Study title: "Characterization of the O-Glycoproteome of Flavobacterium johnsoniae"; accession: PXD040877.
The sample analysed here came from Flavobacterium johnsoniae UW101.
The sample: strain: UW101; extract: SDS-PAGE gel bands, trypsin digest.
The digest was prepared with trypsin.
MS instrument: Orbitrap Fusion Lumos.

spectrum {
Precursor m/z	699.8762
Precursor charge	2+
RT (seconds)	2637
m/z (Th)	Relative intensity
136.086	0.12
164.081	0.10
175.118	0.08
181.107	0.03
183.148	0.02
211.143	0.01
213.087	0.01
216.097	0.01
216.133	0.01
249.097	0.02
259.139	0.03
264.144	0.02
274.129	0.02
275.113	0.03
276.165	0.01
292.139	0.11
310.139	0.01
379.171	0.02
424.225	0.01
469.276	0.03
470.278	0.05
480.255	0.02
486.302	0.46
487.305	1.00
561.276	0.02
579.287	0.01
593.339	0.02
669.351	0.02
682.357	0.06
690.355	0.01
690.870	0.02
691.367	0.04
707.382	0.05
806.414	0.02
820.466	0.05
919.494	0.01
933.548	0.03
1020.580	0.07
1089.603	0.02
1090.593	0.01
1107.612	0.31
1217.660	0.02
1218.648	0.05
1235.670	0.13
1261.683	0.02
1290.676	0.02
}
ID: (+26)-HQSSLINLFGTR
Probability: 0.90
Mods: an acetaldehyde adduct on the N-terminus; Backbone bonds with an ion: 10 of 11; Protein's organism: Flavobacterium johnsoniae; Measured neutral mass: 1397.738 Da; Order not fixed by the main ion series: F9-G10
Peak identities: a1 136.086; b1 164.081; y1 175.118; internal QS 216.097; y2-NH3 259.139; a2 264.144; b2-H2O 274.129; b2-NH3 275.113; y2 276.165; b2 292.139; b3 379.171; y4 480.255; b5-H2O 561.276; b5 579.287; y5 593.339; y6-NH3 690.355; prec-H2O²⁺ 690.870; prec-NH3²⁺ 691.367; y6 707.382; b7 806.414; y7 820.466; b8 919.494; y8 933.548; y9 1020.580; y10-H2O 1089.603; y10-NH3 1090.593; y10 1107.612; y11-H2O 1217.660; y11-NH3 1218.648; y11 1235.670